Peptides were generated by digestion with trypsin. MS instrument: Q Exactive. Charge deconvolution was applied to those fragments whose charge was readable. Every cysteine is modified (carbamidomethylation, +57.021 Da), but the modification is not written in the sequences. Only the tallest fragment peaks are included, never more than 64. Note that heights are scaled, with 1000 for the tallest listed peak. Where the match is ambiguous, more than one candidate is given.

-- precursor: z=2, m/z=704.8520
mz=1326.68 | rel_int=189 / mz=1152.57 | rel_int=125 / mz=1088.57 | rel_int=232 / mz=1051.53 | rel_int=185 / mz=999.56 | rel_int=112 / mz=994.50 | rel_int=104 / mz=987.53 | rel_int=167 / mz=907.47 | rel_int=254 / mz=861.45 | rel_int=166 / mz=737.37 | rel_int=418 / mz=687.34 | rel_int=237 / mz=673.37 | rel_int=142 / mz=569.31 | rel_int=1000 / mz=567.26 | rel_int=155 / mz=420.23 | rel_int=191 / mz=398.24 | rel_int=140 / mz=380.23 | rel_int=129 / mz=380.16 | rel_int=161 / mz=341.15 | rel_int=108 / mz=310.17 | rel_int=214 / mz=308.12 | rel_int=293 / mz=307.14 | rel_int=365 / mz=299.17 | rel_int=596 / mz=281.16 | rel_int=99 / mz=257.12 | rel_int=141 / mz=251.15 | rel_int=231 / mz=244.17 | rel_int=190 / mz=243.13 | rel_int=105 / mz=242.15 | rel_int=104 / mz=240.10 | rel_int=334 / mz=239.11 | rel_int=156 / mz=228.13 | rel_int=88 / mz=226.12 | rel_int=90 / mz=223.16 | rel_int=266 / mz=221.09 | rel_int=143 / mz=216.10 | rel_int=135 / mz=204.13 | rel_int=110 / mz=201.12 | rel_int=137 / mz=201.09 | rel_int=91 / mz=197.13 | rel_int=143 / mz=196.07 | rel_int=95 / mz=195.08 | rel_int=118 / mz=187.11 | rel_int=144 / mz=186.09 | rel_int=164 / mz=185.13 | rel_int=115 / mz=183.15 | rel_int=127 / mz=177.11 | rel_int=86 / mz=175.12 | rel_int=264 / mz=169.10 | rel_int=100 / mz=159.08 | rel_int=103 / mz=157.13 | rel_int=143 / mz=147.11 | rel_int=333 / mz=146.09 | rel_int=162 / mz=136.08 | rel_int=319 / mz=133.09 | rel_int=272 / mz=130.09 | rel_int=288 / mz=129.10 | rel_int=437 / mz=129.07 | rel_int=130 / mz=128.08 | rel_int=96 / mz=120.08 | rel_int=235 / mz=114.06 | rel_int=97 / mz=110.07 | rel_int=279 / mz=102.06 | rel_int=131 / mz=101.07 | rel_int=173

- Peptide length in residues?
  It contains 13 residues.

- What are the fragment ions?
  m/z 101.07: a_1
m/z 129.10: y_1-H2O
m/z 130.09: y_1-NH3
m/z 147.11: y_1
m/z 228.13: int(GLG)
m/z 239.11: b_2-H2O
m/z 240.10: b_2-NH3
m/z 257.12: b_2
m/z 307.14: y_2
m/z 341.15: b_3-NH3
m/z 420.23: y_3
m/z 567.26: y_4
m/z 673.37: y_6-CH4SO
m/z 737.37: y_6
m/z 907.47: y_8
m/z 987.53: y_10-CH4SO
m/z 994.50: y_9
m/z 1051.53: y_10
m/z 1088.57: y_11-CH4SO
m/z 1152.57: y_11

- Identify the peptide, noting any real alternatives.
  QQTGSGLGLM[Oxidation]ICK (99%)

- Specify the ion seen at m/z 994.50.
  The ion observed at m/z 994.50 is y_9. It represents the last 9 residues (SGLGLMICK), charge 1+.

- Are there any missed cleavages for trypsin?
  There are none.